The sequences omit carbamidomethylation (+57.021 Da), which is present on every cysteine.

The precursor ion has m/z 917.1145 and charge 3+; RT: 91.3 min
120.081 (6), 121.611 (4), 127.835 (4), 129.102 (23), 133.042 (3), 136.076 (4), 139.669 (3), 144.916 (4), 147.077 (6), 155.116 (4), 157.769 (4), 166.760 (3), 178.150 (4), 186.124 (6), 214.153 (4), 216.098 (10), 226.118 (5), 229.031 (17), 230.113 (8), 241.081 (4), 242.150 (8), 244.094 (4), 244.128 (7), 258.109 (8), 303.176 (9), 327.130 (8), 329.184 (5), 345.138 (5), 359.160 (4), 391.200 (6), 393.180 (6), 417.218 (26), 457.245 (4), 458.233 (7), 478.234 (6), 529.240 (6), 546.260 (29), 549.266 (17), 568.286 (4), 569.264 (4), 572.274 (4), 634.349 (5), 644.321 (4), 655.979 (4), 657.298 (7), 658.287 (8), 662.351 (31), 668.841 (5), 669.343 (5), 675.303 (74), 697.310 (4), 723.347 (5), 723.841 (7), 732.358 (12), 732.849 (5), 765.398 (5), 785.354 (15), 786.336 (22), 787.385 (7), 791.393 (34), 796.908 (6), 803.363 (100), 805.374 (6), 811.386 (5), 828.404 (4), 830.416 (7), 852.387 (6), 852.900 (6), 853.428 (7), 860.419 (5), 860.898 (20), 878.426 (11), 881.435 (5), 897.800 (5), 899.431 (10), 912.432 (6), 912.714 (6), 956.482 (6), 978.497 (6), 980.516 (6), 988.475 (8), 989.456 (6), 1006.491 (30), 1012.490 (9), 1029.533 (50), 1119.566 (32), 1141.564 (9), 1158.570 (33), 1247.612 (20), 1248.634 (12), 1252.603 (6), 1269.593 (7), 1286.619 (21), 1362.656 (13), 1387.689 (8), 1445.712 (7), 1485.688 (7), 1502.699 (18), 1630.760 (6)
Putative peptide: KDFSALESQLQDTQELLQEENRQ - 99%
PTMs: none
Formula: C115H185N33O45
Share of listed intensity explained: 77%
Bond coverage: 20 of 22
Protein match: Myosin-9 (MYH9, P35579)
Observed mass: 2748.322 Da
Order not fixed by the main ion series: K1-D2
Labelled peaks:
| m/z | ion |
|---|---|
| 803.36 | y6 |
| 675.30 | y5 |
| 1029.53 | y8 |
| 791.39 | b7 |
| 1158.57 | y9 |
| 1119.57 | b10 |
| 662.35 | b6 |
| 1006.49 | b9 |
| 546.26 | y4 |
| 417.22 | y3 |
| 786.34 | y6-NH3 |
| 1286.62 | y10 |
| 860.90 | b15(2+) |
| 1247.61 | b11 |
| 1502.70 | y12 |
| 549.27 | b5 |
| 785.35 | y6-H2O |
| 1362.66 | b12 |
| 732.36 | b13(2+) |
| 878.43 | b8 |
| 216.10 | SQ internal |
| 899.43 | y7-NH3 |
| 1141.56 | y9-NH3 |
| 1012.49 | y8-NH3 |
| 303.18 | y2 |
| 988.48 | b9-H2O |
| 242.15 | QL internal |
| 327.13 | ESQ-H2O internal |
| 1387.69 | y11 |
| 258.11 | QE internal |
| 658.29 | y5-NH3 |
| 230.11 | TQ internal |
| 723.84 | b13-NH3(2+) |
| 1485.69 | y12-NH3 |
| 244.13 | b2 |
| 657.30 | y5-H2O |
| 1269.59 | y10-NH3 |
| 787.39 | b14-H2O(2+) |
| 1445.71 | b13-H2O |
| 393.18 | y6-H2O(2+) |
| 147.08 | y1 |
| 1630.76 | y13 |
| 989.46 | b9-NH3 |
| 120.08 | F immonium |
| 478.23 | b4 |
| 852.39 | b15-NH3(2+) |
| 391.20 | b3 |
| 529.24 | y4-NH3 |
| 723.35 | b13-H2O(2+) |
| 329.18 | SQL internal |
| 345.14 | ESQ internal |
| 226.12 | b2-H2O |
| 860.42 | b8-H2O |
| 214.15 | QL-CO internal |
| 244.09 | QD internal |

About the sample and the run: The sample was prepared from Homo sapiens. Experimental condition: material: frontal cortex; clinical group: Alzheimer's disease. The peptides come from proteins digested with Lys-N. Instrument = Orbitrap Eclipse; fragmentation = HCD.